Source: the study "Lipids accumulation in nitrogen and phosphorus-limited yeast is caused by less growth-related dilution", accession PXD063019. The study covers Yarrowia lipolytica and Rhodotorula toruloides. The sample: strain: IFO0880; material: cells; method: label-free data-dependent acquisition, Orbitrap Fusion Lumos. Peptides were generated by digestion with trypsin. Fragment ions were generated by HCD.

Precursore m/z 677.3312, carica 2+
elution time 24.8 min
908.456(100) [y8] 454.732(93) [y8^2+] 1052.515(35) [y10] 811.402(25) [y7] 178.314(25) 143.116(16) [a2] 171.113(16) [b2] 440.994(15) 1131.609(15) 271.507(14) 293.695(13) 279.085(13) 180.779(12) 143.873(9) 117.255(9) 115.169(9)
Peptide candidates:
#1 AVMGSPPSSVHER (confidence 90%)
Elemental formula: C56H92N18O19S
Mass error: -2.1 ppm
Backbone bonds with an ion: 4 of 12